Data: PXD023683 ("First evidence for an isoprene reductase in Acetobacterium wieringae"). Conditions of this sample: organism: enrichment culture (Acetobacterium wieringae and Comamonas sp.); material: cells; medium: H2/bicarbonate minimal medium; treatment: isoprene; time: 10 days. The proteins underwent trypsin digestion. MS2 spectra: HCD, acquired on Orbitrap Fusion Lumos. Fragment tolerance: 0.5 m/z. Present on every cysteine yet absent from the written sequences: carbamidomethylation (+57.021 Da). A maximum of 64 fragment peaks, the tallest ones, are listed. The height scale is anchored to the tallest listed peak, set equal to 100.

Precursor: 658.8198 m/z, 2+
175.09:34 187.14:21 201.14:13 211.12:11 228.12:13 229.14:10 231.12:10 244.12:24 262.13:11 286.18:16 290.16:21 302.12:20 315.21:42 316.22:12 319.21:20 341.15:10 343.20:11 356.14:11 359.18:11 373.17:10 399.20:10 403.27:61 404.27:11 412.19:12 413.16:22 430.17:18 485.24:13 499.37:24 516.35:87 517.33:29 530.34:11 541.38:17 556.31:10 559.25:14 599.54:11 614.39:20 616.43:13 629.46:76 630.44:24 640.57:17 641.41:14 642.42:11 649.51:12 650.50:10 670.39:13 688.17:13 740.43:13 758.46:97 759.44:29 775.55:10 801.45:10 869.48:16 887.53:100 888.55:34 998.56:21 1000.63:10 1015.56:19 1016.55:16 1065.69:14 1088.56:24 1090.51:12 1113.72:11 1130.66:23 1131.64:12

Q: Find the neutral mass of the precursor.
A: By the relation M = (m/z − 1.00728) × 2, M is 1315.625 Da.

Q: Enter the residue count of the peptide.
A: The peptide has 11 residues.

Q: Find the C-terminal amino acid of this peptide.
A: R = arginine.

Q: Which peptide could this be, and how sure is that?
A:
- ADDQEEIILDR	99%

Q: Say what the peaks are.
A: y1 at 175.09, y2 at 290.16, y3 at 403.27, y4 at 516.35, y5 at 629.46, y5^2+ at 315.21, y6 at 758.46, y7 at 887.53, y8 at 1015.56, y9 at 1130.66, b2 at 187.14, b3 at 302.12, b4 at 430.17, b5 at 559.25, b6 at 688.17, b7 at 801.45, y6-18 at 740.43, y7-18 at 869.48, y8-17 at 998.56, b4-18 at 412.19, b4-17 at 413.16, y3 iso1 at 404.27, y4 iso1 at 517.33, y5 iso1 at 630.44, y6 iso1 at 759.44, y7 iso1 at 888.55, y8 iso1 at 1016.55, y9 iso1 at 1131.64